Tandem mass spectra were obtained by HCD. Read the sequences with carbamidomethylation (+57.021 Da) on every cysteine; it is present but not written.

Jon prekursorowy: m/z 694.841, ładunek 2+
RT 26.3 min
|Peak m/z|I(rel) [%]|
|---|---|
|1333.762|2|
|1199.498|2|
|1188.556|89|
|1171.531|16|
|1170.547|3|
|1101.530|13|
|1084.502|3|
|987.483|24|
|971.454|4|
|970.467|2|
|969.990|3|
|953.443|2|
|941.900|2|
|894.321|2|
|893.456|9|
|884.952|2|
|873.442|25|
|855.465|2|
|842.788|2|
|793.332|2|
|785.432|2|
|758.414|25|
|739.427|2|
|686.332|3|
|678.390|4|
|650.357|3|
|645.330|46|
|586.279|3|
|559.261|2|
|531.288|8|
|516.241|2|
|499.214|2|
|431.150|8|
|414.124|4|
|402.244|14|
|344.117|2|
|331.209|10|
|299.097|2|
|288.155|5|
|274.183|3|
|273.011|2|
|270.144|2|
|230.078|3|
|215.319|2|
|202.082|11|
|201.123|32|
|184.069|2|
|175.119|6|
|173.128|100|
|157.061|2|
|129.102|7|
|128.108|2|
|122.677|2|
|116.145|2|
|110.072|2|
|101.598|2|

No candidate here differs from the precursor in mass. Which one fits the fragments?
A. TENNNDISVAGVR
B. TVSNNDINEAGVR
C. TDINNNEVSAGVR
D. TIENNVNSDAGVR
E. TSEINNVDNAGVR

It's B: TVSNNDINEAGVR.

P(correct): 0.99
Annotation: 173.128 (a(2)), 1188.556 (y(11)), 645.330 (y(6)), 201.123 (b(2)), 758.414 (y(7)), 873.442 (y(8)), 987.483 (y(9)), 1171.531 (y(11)-NH3), 402.244 (y(4)), 1101.530 (y(10)), 202.082 (internal-SN), 331.209 (y(3)), 431.150 (internal-SNND), 531.288 (y(5)), 175.119 (y(1)), 288.155 (b(3)), 1084.502 (y(10)-NH3), 686.332 (prec-NH3++), 230.078 (internal-ND), 1170.547 (y(11)-H2O), 499.214 (b(5)-NH3), 344.117 (internal-NND), 270.144 (b(3)-H2O), 516.241 (b(5))